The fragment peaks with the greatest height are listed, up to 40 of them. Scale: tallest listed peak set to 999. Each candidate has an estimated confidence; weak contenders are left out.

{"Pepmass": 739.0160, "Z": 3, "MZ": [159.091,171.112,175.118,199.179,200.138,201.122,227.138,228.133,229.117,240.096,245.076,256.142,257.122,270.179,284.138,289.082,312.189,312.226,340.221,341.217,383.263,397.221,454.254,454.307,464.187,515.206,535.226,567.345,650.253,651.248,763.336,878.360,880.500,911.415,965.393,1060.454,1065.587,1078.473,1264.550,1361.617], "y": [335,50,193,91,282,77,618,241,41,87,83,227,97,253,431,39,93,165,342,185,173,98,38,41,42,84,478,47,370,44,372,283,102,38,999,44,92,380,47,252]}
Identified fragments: imm(W) at 159.091, y1 at 175.118, int. IN-CO at 200.138, int. LS at 201.122, b2 at 227.138, int. IN at 228.133, int. ID at 229.117, int. PW-CO at 256.142, int. PW at 284.138, a3 at 312.226, b3 at 340.221, int. LIN at 341.217, int. PWL at 397.221, y3 at 464.187, y4 at 535.226, b5 at 567.345, y5 at 650.253, y6 at 763.336, y7 at 878.360, y8 at 965.393, y9-H2O at 1060.454, y9 at 1078.473, y10 at 1264.550, y11 at 1361.617
Interpretation: [Acetyl]-ALINIDGDPWLSDLDAC[Carbamidomethyl]ER
Estimated probability: 0.99
Mods: acetylation on the N-terminus and carbamidomethylation on C17; Theoretical neutral mass: 2214.0263 Da; Mass error: -0.1 ppm; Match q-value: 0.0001; Protein: AAEL005258-PA (AaeL_AAEL005258, A0A1S4FA07); Residues: 2-20; Taxon: Aedes aegypti; Precursor neutral mass: 2214.026 Da; Order not shown by the fragments: A1-L2, N4-I5, D6-D8, C17-E18

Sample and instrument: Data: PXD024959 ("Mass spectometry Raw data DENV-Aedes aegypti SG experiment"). Species listed for the study: Aedes aegypti and Dengue virus. Peptides were produced with trypsin as the protease.